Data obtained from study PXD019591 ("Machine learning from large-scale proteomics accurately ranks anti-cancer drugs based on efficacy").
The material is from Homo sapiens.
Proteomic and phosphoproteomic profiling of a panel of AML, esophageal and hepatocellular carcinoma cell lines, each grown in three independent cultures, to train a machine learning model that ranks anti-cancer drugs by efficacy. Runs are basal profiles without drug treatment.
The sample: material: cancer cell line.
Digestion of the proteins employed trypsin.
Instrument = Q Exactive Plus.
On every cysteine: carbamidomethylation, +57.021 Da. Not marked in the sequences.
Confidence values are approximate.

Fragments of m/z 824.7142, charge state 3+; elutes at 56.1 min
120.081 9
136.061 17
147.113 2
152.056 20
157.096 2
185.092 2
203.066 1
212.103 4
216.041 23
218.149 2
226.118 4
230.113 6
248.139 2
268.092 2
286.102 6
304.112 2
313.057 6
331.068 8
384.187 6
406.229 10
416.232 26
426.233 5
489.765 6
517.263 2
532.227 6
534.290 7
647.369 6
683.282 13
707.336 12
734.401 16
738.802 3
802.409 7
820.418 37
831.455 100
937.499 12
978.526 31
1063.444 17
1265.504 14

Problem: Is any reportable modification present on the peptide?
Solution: Yes, the peptide carries phosphorylation on Y9.

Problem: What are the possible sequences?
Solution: {"TPQGPPEIY(ph)SDTQFPSLQSTAK": 0.90, "TPQGPPEIYS(ph)DTQFPSLQSTAK": 0.05}
Same sequence; the site is what is uncertain.

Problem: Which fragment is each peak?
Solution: y1 at 147.113 | y2 at 218.149 | y4 at 406.229 | y5 at 534.290 | y6 at 647.369 | y7 at 734.401 | y8 at 831.455 | y8²⁺ at 416.232 | y9 at 978.526 | y9²⁺ at 489.765 | b4 at 384.187 | b7 at 707.336 | b8 at 820.418 | b9 at 1063.444 | b11 at 1265.504 | y5-NH3 at 517.263 | b8-H2O at 802.409 | internal PS-CO at 157.096 | internal PS at 185.092 | internal SD at 203.066 | internal TQ-H2O at 212.103 | internal PQ at 226.118 | internal TQ at 230.113 | internal SDT-H2O at 286.102 | internal SDT at 304.112 | internal Y(ph)S-H2O at 313.057 | internal Y(ph)S at 331.068 | internal PSLQ at 426.233 | imm(F) at 120.081 | imm(Y(ph)) at 216.041

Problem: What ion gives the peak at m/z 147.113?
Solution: The peak at m/z 147.113 is assigned to y1, which represents the last residue (K), charge 1+.

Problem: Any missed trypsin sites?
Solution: None were missed.

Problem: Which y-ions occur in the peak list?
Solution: y1, y2, y4, y5, y6, y7, y8 and y9.